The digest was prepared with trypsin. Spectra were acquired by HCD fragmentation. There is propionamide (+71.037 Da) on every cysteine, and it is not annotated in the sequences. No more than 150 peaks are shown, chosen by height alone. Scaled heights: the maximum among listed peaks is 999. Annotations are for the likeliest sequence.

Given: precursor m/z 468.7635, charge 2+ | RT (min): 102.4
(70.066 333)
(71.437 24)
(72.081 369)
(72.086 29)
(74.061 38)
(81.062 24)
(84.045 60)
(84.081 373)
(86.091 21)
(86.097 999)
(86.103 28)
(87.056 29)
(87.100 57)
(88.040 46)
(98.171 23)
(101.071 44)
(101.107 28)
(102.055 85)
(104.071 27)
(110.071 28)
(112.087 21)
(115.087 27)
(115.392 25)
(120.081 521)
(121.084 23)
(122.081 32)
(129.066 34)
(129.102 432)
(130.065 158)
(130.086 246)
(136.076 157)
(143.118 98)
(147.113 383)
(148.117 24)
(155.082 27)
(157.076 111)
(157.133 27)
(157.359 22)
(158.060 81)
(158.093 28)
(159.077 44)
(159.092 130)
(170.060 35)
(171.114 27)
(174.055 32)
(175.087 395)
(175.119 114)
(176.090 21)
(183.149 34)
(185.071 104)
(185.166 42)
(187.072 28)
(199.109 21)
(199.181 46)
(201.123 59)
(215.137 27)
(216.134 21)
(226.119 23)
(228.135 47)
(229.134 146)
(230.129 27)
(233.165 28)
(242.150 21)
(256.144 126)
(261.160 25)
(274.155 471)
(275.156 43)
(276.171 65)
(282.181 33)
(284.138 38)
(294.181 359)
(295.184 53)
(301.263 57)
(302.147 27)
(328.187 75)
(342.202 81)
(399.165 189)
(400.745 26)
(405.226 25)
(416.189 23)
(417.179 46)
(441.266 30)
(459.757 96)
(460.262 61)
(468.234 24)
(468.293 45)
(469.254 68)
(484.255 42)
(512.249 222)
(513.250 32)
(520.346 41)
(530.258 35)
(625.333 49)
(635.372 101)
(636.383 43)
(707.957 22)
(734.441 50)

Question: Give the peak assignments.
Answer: 86.097 = immonium L/I | 120.081 = immonium F | 274.155 = a_2+ | 129.102 = y_1-H2O+ | 175.087 = a_1+ | 147.113 = y_1+ | 84.081 = immonium K-NH3 | 72.081 = immonium V | 294.181 = y_2+ | 130.086 = y_1-NH3+ | 512.249 = b_4-H2O+ | 399.165 = b_3-H2O+ | 159.092 = immonium W | 635.372 = y_5+ | 459.757 = parent-H2O++ | 342.202 = internal DLI | 328.187 = internal VDL | 276.171 = y_2-H2O+ | 460.262 = parent-H2O++ isotope | 87.100 = immonium L/I isotope | 295.184 = y_2+ isotope | 734.441 = y_6+ | 625.333 = b_5-H2O+ | 417.179 = b_3+ | 88.040 = immonium D | 275.156 = a_2+ isotope | 520.346 = y_4+ | 284.138 = b_2-H2O+ | 530.258 = b_4+ | 513.250 = b_4-H2O+ isotope | 441.266 = internal VDLI | 101.107 = immonium K | 233.165 = internal IF-CO | 302.147 = b_2+ | 261.160 = internal IF | 148.117 = y_1+ isotope | 121.084 = immonium F isotope | 176.090 = a_1+ isotope

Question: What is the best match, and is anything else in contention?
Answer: W[Oxidation]VDLIFK (prob. 0.90)

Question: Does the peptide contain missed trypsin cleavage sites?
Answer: Missed cleavages: none.

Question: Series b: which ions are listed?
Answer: b2, b3 and b4.

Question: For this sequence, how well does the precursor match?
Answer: Calculation gives m/z 468.7631, hence an error of +0.8 ppm.